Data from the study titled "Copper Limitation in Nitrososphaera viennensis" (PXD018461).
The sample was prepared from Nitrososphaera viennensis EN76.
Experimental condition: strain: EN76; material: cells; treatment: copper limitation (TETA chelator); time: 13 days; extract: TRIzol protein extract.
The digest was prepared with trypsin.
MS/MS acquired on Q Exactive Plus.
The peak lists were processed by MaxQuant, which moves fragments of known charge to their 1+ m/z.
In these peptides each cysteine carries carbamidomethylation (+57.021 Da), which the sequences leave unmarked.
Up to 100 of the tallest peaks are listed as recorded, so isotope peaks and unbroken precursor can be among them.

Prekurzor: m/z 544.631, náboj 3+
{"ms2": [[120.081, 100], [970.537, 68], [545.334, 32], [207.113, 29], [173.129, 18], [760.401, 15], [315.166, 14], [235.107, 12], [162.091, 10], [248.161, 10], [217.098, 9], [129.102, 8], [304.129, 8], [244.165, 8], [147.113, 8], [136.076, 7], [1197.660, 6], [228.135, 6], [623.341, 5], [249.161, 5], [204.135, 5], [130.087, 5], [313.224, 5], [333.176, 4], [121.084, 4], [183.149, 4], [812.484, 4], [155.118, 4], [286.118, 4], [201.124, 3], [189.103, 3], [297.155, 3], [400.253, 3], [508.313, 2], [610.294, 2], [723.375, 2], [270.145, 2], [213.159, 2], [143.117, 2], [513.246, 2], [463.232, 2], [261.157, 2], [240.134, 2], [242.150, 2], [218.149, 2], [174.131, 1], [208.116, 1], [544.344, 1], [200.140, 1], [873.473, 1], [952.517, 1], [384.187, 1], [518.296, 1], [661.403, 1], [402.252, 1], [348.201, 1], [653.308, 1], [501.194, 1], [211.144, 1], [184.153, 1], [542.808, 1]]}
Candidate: FSSLGGIPLHDFITK 99%
Modifications: none
Calculated monoisotopic mass: 1630.8719 Da
Explained intensity: 75%
Bonds covered: 8 of 14
From protein: Malate dehydrogenase (mdh, A0A060HG74)
Species: Nitrososphaera viennensis
Measured neutral mass: 1630.871 Da
Peak identities: 120.081 imm F | 121.084 imm F M+1 | 129.102 y1-18 | 130.087 y1-17 | 147.113 y1 | 173.129 internal SL-28 | 174.131 internal SL-28 M+1 | 183.149 internal IP-28 | 184.153 internal IP-28 M+1 | 201.124 internal SL | 207.113 a2 | 208.116 a2 M+1 | 211.144 internal IP | 217.098 b2-18 | 228.135 internal LGG | 235.107 b2 | 248.161 y2 | 261.157 internal FI | 304.129 b3-18 | 315.166 internal SLGG | 348.201 internal PLH | 463.232 internal PLHD | 508.313 y4 | 513.246 internal LHDF | 610.294 internal PLHDF | 623.341 y5 | 760.401 y6 | 952.517 y8-18 | 970.537 y8 | 1197.660 y11